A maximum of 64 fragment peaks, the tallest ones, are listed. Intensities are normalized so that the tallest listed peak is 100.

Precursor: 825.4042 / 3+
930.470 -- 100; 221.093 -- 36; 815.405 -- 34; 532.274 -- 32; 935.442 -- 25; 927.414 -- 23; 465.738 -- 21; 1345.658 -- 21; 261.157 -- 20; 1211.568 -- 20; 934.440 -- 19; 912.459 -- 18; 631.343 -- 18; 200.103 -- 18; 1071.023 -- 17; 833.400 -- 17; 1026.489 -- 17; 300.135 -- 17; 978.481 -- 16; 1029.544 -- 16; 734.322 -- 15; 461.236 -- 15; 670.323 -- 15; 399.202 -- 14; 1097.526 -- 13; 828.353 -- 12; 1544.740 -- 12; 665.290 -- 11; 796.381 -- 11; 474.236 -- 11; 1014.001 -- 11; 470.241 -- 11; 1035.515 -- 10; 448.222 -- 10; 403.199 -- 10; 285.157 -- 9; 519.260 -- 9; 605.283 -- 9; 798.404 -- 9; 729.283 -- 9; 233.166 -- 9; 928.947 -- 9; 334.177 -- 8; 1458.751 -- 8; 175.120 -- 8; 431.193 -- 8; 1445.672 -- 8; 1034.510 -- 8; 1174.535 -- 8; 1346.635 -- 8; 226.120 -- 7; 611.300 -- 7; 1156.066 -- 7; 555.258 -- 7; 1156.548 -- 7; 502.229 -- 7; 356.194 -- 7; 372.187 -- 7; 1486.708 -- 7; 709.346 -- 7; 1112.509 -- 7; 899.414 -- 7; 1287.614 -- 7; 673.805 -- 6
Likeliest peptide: YGLNAVC(+57.02)THLGC(+57.02)VVPW(+15.99)VAAENK
Confidence: likely, 65%
Could also be: YGLNAVC(+57.02)THLGC(+57.02)VVP(+15.99)WVAAENK (unlikely, 10%)
Same sequence; the site is what is uncertain.
Peaks accounted for for the leading candidate:
261.16 → y2
461.24 → y4
532.27 → y5
631.34 → y6
930.47 → y8
465.74 → y8 2+
1029.54 → y9
1345.66 → y12
1458.75 → y13
798.40 → y14 2+
928.95 → y16 2+
978.48 → y17 2+
1014.00 → y18 2+
1071.02 → y19 2+
1156.07 → y21 2+
221.09 → b2
334.18 → b3
448.22 → b4
519.26 → b5
673.81 → b12 2+
1445.67 → b13
1544.74 → b14
372.19 → y3-H2O
815.41 → y7-H2O
912.46 → y8-H2O
431.19 → b4-NH3
502.23 → b5-NH3
665.29 → b12-NH3 2+
285.16 → internal-GLN
300.14 → internal-PW(+15.99)
356.19 → internal-GLNA
399.20 → internal-VPW(+15.99)
470.24 → internal-PW(+15.99)VA
670.32 → internal-PW(+15.99)VAAE

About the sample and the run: The sample under study is from Chlamydomonas reinhardtii. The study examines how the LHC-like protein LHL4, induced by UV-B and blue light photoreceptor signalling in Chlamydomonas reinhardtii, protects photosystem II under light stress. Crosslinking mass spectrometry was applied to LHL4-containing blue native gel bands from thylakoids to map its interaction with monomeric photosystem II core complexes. Mildly lysed cells crosslinked with DMTMM, thylakoids purified and separated by BN-PAGE; LHL4 bands excised, re-crosslinked, in-gel digested; 180 min LC gradient, Orbitrap Exploris 480, stepped HCD, charge 3-8. Peptides were produced with trypsin as the protease. The measurements were made on Orbitrap Exploris 480.